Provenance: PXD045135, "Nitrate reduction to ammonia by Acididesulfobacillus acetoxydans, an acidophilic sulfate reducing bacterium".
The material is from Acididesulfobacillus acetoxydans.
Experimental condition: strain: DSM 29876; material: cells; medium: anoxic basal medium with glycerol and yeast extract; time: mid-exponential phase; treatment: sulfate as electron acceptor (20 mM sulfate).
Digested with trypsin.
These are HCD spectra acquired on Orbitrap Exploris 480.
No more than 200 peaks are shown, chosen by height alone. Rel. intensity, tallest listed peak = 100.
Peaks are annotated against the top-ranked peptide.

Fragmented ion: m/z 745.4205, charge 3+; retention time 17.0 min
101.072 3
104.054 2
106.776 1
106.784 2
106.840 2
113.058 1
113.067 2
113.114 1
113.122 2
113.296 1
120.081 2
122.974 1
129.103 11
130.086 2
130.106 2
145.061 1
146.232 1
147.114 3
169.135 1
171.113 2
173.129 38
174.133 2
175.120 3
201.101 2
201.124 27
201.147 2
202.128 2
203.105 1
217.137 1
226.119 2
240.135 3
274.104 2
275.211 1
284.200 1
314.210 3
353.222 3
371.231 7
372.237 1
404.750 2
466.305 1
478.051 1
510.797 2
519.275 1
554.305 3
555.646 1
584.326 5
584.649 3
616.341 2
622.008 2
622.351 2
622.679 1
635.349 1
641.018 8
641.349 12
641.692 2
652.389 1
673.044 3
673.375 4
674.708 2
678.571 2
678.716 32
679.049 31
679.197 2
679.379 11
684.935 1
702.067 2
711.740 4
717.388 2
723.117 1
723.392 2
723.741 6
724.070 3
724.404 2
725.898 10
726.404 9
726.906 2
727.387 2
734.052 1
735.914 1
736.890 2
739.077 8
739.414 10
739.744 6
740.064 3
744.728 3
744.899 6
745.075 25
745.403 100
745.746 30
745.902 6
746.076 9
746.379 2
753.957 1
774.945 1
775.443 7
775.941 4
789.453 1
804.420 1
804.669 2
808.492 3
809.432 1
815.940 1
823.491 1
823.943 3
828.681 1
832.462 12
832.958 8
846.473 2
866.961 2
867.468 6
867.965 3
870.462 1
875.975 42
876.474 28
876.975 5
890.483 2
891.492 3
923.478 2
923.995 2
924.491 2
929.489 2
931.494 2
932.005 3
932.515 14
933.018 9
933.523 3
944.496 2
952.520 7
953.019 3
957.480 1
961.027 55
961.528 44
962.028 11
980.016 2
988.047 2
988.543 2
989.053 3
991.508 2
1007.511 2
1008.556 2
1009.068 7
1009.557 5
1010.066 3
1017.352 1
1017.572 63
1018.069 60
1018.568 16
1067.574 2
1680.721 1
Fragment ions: Imm-Q at 101.07, int. LG at 171.11, a(2) at 173.13, a(2) M+1 at 174.13, y(1) at 175.12, b(2) at 201.12, b(2) M+1 at 202.13, int. LGL at 284.20, b(3) at 314.21, b(4)-H2O at 353.22, b(4) at 371.23, b(4) M+1 at 372.24, y(6)++ at 404.75, b(5)-H2O at 466.31, y(8)++ at 510.80, y(9)++ at 554.31, y(17)+++ at 641.02, y(17)+++ M+1 at 641.35, y(5) at 652.39, y(11)-H2O++ at 673.38, y(18)+++ at 678.72, y(18)+++ M+1 at 679.05, y(18)+++ M+2 at 679.38, y(19)+++ at 711.74, y(12)-NH3++ at 717.39, y(12)++ at 725.90, y(12)++ M+1 at 726.40, y(12)++ M+2 at 726.91, y(13)++ at 775.44, y(13)++ M+1 at 775.94, y(6) at 808.49, y(14)-NH3++ at 823.94, y(14)++ at 832.46, y(14)++ M+1 at 832.96, y(15)-H2O++ at 866.96, y(15)-NH3++ at 867.47, y(15)-NH3++ M+1 at 867.97, y(15)++ at 875.98, y(15)++ M+1 at 876.47, y(15)++ M+2 at 876.98, y(16)-NH3++ at 924.00, y(16)-NH3++ M+1 at 924.49, y(16)++ at 932.52, y(16)++ M+1 at 933.02, y(16)++ M+2 at 933.52, y(17)-NH3++ at 952.52, y(17)-NH3++ M+1 at 953.02, y(17)++ at 961.03, y(17)++ M+1 at 961.53, y(17)++ M+2 at 962.03, y(18)-H2O++ at 1008.56, y(18)-NH3++ at 1009.07, y(18)++ at 1017.57, y(18)++ M+1 at 1018.07, y(18)++ M+2 at 1018.57
Peptide call: TVLGLSNVSQKSPDRHLINR
Reliability: very strong, 99%
Monoisotopic mass: 2233.2291 Da; Cleavages seen: 13 of 19; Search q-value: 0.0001; Protein: Dihydropteroate synthase, DHPS (DEACI_1300, A0A8S0XC08); Position in protein: 195-214; Measured neutral mass: 2233.240 Da